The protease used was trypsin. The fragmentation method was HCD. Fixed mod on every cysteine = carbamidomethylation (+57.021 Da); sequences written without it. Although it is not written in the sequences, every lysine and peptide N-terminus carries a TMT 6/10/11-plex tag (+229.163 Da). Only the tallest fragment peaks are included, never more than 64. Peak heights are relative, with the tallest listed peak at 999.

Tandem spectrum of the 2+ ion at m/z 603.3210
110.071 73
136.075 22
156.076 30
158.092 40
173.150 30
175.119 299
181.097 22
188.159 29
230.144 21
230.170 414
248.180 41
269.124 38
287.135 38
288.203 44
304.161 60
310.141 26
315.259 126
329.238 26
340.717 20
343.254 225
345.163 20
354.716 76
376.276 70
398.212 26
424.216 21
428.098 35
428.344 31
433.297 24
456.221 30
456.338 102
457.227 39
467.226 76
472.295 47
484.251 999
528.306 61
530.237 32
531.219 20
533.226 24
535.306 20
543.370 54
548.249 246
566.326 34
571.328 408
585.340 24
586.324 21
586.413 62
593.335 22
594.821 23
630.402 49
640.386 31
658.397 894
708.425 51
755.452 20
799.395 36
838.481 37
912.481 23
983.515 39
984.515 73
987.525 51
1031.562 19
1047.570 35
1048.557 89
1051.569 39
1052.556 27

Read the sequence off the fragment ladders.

For the precursor at m/z 603.3210 in charge state 2+, the neutral mass is 1204.627 Da.

From the C-terminus, the y series, with water plus one proton (19.018) as its origin:
y1 175.119: +156.101 = R
y2 304.161: +129.042 = E
y4 548.249: +244.088 = tentatively D + E, or M(+15.99) + P, order unknown
MH+ exceeds the last y ion by 657.39, corresponding to an open gap

b series from the N-terminal end, starting value H+ (1.007):
b1 343.254: +342.247 = L/I with the terminal +229.16
b2 456.338: +113.084 = L/I
b3 543.370: +87.032 = S
b4 658.397: +115.027 = D
b5 755.452: +97.055 = P
Subtract the last b ion from the whole peptide (MH+, less water): 432.17 = an open gap

Given the precursor mass, the b ion at 755.452 and the y ion at 304.161 break bonds that are 147.03 apart: M(+15.99)

Matched peptide: LISDPM[+15.9949]ER. Calculated mass: 1204.632 Da. These steps cannot tell L from I.

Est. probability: 99%
Fragment annotation: 158.092 is y1-NH3+, 175.119 is y1+, 230.170 is whole tag, 287.135 is y2-NH3+, 304.161 is y2+, 315.259 is a1+, 343.254 is b1+, 428.344 is a2+, 456.338 is b2+, 484.251 is y4-CH4SO+, 530.237 is y4-H2O+, 531.219 is y4-NH3+, 543.370 is b3+, 548.249 is y4+, 630.402 is a4+, 640.386 is b4-H2O+, 658.397 is b4+, 755.452 is b5+, 799.395 is y7-CH4SO+, 838.481 is b6-CH4SO+